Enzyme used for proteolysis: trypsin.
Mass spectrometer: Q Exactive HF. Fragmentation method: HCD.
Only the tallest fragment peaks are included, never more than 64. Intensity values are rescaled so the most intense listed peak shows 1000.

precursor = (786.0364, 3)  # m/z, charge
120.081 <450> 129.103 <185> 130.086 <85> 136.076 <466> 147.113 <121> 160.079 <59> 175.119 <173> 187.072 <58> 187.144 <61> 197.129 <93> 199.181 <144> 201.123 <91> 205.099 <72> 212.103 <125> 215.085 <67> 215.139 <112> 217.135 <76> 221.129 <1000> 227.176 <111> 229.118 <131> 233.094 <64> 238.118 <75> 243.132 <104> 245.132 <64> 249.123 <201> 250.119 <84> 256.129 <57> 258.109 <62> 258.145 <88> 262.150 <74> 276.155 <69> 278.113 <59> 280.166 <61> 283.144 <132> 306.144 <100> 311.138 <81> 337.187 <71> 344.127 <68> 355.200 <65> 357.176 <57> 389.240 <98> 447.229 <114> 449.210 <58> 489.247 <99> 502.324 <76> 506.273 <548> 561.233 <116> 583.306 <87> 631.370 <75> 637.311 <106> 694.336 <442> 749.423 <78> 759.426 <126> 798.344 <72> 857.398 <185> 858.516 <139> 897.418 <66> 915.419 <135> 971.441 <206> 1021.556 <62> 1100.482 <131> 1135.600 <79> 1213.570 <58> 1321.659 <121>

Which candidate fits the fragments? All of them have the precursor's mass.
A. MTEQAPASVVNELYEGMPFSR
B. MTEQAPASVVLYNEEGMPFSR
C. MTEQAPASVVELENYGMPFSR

C, MTEQAPASVVELENYGMPFSR. Match counts for b and y ions: 8 for A, 8 for B and 12 for C.

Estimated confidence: high
Ion assignments: y1 at 175.119; y2 at 262.150; y4 at 506.273; y5 at 637.311; y6 at 694.336; y7 at 857.398; y8 at 971.441; y9 at 1100.482; y10 at 1213.570; b2 at 233.094; b5 at 561.233; b9 at 915.419; y4-NH3 at 489.247; b2-H2O at 215.085; b3-H2O at 344.127; b8-H2O at 798.344; b9-H2O at 897.418; a2 at 205.099; int. VE-CO at 201.123; int. EL-CO at 215.139; int. VE at 229.118; int. PAS-H2O at 238.118; int. EL at 243.132; int. NY-CO at 250.119; int. PAS at 256.129; int. EQ at 258.109; int. ASV at 258.145; int. NY at 278.113; int. PASV at 355.200; int. LEN at 357.176; int. PASVVE at 583.306; immonium F at 120.081; immonium Y at 136.076